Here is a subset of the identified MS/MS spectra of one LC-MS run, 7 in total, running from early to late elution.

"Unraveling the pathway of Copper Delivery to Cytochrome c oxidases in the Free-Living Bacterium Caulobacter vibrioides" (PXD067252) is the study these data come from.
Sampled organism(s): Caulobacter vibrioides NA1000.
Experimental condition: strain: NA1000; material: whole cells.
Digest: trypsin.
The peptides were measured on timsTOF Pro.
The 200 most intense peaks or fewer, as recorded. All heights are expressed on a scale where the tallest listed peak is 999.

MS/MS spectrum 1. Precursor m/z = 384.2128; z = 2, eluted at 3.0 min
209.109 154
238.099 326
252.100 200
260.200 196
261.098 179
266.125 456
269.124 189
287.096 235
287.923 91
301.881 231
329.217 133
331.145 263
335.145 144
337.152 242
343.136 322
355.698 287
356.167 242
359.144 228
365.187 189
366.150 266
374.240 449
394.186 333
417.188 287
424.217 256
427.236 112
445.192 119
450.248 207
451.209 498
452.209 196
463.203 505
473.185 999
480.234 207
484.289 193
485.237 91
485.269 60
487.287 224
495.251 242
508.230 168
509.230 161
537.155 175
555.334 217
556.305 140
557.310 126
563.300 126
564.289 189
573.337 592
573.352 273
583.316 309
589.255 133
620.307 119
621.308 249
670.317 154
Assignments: 260.200 y2, 266.125 b3, 355.698 y6 2+, 374.240 y3, 394.186 b4, 451.209 HAQN internal, 452.209 HAQN internal isotope, 480.234 a5, 484.289 y4-H2O, 485.269 y4-NH3, 508.230 b5, 556.305 y5-NH3, 573.337 y5, 621.308 b6
Match: GHAQNLK
P(correct): 0.99

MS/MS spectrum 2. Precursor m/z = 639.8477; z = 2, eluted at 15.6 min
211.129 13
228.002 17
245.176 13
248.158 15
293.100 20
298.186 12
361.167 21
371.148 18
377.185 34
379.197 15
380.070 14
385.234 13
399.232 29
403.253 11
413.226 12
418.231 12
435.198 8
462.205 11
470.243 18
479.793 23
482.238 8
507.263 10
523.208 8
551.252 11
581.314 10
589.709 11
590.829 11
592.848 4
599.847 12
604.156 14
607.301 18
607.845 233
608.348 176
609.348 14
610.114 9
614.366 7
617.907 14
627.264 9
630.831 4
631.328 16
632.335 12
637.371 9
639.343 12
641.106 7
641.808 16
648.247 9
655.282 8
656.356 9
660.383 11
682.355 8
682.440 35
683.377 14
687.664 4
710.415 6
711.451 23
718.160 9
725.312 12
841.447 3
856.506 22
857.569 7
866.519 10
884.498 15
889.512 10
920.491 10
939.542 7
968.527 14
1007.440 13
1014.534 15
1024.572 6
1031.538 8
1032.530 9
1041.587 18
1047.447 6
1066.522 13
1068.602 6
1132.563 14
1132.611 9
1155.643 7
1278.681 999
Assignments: 248.158 y2, 377.185 y3-H2O, 385.234 a3, 399.232 b7 2+, 413.226 b3, 507.263 b9-H2O 2+, 551.252 y5-H2O, 607.845 precursor-CH4SO 2+, 608.348 precursor-CH4SO 2+ isotope, 630.831 precursor-H2O 2+, 631.328 precursor-NH3 2+, 710.415 b6, 884.498 b8, 1031.538 b9, 1132.563 b10, 1278.681 precursor
Match: RQQAIISSM[Oxidation]TK
P(correct): 0.90

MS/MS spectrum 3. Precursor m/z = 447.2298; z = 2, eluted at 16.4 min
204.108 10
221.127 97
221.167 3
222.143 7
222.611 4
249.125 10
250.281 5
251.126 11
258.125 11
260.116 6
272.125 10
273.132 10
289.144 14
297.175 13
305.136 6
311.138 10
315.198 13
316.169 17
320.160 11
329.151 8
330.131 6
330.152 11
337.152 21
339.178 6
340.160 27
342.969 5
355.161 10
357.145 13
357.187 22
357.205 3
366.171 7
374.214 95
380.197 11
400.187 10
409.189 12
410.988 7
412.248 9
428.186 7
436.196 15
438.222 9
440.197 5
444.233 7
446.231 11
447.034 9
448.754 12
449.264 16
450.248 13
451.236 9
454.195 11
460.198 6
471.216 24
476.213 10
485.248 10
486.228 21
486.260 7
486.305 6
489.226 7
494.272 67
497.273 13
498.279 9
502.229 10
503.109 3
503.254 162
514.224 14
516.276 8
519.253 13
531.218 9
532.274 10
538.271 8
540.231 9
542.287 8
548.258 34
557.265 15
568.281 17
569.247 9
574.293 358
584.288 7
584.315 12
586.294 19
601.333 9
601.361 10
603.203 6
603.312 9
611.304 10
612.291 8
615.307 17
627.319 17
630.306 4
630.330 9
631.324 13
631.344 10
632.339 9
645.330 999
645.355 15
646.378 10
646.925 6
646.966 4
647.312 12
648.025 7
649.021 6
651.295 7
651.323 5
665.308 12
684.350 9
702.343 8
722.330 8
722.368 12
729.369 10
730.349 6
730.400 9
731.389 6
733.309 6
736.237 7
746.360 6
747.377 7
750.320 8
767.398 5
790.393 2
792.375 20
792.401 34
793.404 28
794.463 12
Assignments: 221.127 a2, 249.125 b2, 272.125 AAE internal, 320.160 b3, 357.187 y3-NH3, 374.214 y3, 438.222 precursor-H2O 2+, 485.248 y4-H2O, 486.228 y4-NH3, 502.229 b5-H2O, 503.254 y4, 557.265 y5-NH3, 574.293 y5, 627.319 y6-H2O, 645.330 y6, 792.401 y7, 793.404 y7 isotope
Match: TFAAEQAR
P(correct): 0.99

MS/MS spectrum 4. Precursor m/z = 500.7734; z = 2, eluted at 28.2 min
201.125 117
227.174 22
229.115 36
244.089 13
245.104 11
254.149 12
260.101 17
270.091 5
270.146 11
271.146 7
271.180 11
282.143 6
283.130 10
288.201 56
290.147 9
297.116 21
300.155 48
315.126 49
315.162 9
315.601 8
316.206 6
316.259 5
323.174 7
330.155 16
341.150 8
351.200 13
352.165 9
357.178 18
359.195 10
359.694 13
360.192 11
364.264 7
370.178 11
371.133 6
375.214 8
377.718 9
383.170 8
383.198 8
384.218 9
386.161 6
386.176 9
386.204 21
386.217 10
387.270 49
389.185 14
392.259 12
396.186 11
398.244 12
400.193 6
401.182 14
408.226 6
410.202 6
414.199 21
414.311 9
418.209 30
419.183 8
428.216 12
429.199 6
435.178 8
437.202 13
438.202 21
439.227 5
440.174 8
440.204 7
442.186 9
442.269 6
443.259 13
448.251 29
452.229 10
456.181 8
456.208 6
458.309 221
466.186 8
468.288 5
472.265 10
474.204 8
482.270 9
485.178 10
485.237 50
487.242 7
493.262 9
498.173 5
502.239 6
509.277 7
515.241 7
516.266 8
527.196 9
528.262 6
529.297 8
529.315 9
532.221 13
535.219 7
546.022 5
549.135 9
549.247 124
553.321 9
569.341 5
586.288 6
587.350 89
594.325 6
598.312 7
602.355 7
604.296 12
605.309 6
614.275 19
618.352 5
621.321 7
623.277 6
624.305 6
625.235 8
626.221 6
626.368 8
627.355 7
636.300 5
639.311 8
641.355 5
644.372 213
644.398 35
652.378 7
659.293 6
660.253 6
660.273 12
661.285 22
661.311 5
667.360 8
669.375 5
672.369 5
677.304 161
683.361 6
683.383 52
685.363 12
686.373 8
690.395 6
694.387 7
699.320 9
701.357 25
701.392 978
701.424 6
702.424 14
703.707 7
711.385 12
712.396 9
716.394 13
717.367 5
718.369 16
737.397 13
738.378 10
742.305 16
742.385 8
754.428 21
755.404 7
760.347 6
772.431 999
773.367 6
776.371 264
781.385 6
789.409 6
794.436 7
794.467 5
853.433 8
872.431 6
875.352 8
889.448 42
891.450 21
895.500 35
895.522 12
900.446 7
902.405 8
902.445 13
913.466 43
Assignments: 201.125 a2, 229.115 b2, 271.180 y2-NH3, 282.143 b3-H2O, 288.201 y2, 300.155 b3, 351.200 y7 2+, 357.178 b4, 377.718 y8-H2O 2+, 386.204 a5, 387.270 y3, 396.186 b5-H2O, 414.199 b5, 443.259 y9 2+, 458.309 y4, 569.341 y5-H2O, 587.350 y5, 614.275 b7, 626.368 y6-H2O, 644.372 y6, 683.383 y7-H2O, 701.392 y7, 754.428 y8-H2O, 755.404 y8-NH3, 772.431 y8
Match: DLAGGEAVIR
P(correct): 0.99
Probable co-eluting peptide: LLVQMQDR, charge 2, m/z 501.77; its peaks: 227.174 b2, 290.147 y2, 549.247 y4, 677.304 y5, 776.371 y6, 889.448 y7

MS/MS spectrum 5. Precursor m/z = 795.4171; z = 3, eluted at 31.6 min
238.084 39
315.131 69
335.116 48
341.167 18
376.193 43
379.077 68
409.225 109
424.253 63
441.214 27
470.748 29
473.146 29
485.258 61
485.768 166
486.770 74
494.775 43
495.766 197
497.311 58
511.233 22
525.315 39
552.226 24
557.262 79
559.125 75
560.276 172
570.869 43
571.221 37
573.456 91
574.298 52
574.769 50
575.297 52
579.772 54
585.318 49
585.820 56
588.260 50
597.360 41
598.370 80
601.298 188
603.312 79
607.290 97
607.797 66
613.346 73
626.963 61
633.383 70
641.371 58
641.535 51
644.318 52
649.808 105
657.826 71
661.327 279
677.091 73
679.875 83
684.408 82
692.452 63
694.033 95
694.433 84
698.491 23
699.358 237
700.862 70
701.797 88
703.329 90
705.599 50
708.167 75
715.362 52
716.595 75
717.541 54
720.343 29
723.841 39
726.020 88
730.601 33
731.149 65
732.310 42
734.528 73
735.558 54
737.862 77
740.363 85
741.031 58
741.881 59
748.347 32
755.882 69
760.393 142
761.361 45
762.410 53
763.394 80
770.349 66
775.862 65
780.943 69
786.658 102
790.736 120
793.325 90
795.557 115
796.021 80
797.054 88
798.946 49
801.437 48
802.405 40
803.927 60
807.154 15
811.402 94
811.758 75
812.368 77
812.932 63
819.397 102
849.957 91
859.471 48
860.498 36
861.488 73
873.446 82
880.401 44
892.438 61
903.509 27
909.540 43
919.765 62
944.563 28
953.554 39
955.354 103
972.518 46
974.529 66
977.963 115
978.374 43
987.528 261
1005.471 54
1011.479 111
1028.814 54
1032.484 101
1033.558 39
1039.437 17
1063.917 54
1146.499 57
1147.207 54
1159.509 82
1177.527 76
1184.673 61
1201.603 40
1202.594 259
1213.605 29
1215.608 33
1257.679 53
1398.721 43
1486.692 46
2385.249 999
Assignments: 485.258 y9-H2O 2+, 560.276 y5, 601.298 b10 2+, 641.371 b5, 661.327 y6, 699.358 b12 2+, 741.881 y14 2+, 760.393 y7, 763.394 b13 2+, 803.927 b14-H2O 2+, 812.932 b14 2+, 859.471 y8, 987.528 y9, 1201.603 b10
Match: IKRNEFNSPDPVQVVTAEQGR
P(correct): 0.90

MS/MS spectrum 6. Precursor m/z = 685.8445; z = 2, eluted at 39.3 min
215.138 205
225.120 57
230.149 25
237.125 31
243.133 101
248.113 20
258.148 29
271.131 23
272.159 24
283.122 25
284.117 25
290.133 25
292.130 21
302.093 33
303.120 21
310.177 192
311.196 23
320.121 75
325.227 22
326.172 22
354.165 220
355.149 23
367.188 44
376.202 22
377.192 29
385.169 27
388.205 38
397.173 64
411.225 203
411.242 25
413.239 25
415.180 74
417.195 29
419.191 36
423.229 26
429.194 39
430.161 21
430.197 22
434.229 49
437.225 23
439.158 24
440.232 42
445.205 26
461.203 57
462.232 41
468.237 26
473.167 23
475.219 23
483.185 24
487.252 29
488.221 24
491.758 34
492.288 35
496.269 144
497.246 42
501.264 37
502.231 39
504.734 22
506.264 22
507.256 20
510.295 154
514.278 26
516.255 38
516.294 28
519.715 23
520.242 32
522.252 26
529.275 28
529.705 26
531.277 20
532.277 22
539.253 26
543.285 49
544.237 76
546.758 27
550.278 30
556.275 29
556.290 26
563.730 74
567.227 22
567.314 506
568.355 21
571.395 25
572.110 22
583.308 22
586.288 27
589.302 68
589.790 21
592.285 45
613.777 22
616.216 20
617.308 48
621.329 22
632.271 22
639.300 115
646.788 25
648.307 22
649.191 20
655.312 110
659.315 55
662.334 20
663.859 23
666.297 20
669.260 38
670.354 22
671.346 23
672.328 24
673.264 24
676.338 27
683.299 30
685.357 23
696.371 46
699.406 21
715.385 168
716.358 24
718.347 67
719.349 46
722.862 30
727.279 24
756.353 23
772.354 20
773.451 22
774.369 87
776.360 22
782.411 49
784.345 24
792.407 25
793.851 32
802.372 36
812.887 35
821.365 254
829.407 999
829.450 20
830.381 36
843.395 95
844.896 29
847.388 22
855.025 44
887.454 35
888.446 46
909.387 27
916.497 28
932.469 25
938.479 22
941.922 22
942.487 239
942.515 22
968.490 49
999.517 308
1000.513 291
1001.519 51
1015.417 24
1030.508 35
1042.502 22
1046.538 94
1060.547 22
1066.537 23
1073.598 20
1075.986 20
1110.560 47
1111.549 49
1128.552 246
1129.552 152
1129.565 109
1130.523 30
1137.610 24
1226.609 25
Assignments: 215.138 a2, 225.120 b2-H2O, 243.133 b2, 310.177 y2, 320.121 DFG internal, 354.165 b3-H2O, 411.225 y3, 413.239 LEGL internal, 415.180 EGLD internal, 419.191 DFGV internal, 429.194 b4, 430.197 b4 isotope, 492.288 y4-H2O, 510.295 y4, 550.278 y5-NH3, 556.275 y10-NH3 2+, 567.314 y5, 621.329 y11 2+, 639.300 b6-H2O, 696.371 y6-H2O, 829.407 y7, 843.395 b8-H2O, 942.487 y8, 999.517 y9, 1000.513 y9 isotope, 1001.519 y9 2nd isotope, 1110.560 y10-H2O, 1111.549 y10-NH3, 1128.552 y10, 1129.552 y10 isotope, 1129.565 y10 isotope
Match: ELEGLDFGVTYK
P(correct): 0.99

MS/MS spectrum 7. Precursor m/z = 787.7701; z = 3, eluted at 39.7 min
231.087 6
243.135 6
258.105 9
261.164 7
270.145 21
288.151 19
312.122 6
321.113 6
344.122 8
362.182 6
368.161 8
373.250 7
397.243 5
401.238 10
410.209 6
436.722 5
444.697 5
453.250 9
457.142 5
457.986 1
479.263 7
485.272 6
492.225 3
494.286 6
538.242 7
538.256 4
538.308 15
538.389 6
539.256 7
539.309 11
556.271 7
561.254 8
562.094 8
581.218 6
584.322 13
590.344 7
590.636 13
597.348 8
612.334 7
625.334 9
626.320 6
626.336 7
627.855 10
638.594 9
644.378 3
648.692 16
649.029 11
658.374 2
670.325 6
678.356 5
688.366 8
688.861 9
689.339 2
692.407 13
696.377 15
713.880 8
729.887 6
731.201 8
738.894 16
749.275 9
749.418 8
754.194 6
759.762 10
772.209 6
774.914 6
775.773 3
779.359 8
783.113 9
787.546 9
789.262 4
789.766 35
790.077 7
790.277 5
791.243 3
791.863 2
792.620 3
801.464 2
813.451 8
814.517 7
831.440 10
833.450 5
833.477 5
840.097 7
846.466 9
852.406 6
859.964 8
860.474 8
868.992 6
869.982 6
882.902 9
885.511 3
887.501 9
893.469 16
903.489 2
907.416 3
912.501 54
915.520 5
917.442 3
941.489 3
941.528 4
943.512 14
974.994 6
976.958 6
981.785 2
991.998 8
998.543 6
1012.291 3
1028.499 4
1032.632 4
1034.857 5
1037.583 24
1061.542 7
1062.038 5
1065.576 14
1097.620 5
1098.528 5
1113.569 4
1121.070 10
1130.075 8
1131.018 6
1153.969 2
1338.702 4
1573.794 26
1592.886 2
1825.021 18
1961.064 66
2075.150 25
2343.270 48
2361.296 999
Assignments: 270.145 b3-H2O, 288.151 b3, 401.238 b4, 538.308 b5, 539.309 b5 isotope, 625.334 b6, 626.336 b6 isotope, 644.378 y6, 678.356 b7-H2O, 696.377 b7, 729.887 b14-H2O 2+, 738.894 b14 2+, 833.477 y16 2+, 868.992 y17 2+, 885.511 y9, 903.489 y18-H2O 2+, 912.501 y18 2+, 1037.583 y20 2+, 1065.576 b21 2+, 1961.064 y19, 2361.296 precursor
Match: SSLLHSAGLLERPDAGLVALEGR
P(correct): 0.90